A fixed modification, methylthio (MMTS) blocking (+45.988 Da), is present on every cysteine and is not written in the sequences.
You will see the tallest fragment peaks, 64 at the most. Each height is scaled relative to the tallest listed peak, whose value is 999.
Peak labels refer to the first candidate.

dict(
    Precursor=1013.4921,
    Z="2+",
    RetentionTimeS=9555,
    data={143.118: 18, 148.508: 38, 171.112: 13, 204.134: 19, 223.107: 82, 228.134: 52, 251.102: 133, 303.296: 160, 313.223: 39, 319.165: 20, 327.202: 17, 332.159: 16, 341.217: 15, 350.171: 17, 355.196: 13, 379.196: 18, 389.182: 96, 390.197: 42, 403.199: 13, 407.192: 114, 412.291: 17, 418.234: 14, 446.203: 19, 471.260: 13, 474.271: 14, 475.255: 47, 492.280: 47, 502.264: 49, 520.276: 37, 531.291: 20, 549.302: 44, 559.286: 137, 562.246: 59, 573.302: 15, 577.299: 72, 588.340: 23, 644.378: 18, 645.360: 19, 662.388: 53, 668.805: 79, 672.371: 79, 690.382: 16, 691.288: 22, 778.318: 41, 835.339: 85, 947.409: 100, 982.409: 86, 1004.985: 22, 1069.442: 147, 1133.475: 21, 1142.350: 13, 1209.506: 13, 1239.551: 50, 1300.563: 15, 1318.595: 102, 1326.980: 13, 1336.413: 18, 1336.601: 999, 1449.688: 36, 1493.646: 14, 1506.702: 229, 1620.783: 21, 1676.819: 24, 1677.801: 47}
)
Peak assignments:
y2 +GK: 204.134
y4 +GE: 390.197
y6 +GD: 562.246
y7 +E: 691.288
y8 +S: 778.318
y9 +G: 835.339
y10 +F: 982.409
y11 +S: 1069.442
y13 +GL: 1239.551
y14 +P: 1336.601
y14^2: 668.805
y15 +L: 1449.688
y16 +G: 1506.702
y18 +GI: 1676.819
b2 +SY: 251.102
b3 +V: 350.171
b4 +G: 407.192
b5 +I: 520.276
b6 +G: 577.299
b7 +L: 690.382
y14-H2O: 1318.595
b3-H2O: 332.159
b4-H2O: 389.182
b5-H2O: 502.264
b6-H2O: 559.286
b7-H2O: 672.371
a2: 223.107
a4: 379.196
a5: 492.280
a6: 549.302
a7: 662.388
precursor-NH3^2: 1004.985
internal GI-CO: 143.118
internal GI: 171.112
internal GIG: 228.134
internal VGIG: 327.202
internal GIGL: 341.217
internal PGLS: 355.196
Peptide matches:
1) SYVGIGLPGLSFGSEGDGEGK | very strong
PTMs: none | Elemental formula: C89H136N22O32 | Precursor error: +0.3 ppm | Bond coverage: 15 of 20 | Neutral mass: 2024.970 Da | Stretches of unproven order: S1-Y2, G9-L10, G16-D17, G18-E19, G20-K21

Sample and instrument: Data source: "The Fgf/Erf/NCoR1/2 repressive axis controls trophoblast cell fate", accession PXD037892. The sample analysed here came from Mus musculus. Recorded for this sample: strain: TSGFP trophoblast stem cell line; material: trophoblast stem cells; genotype: Tbl1x-3xFlag overexpression; treatment: PD0325901; dose: 3 µM; extract: anti-FLAG co-immunoprecipitation of nuclear extract, on-bead digest; method: Q Exactive HF. Peptides were produced with trypsin as the protease. How were the ions fragmented? By HCD.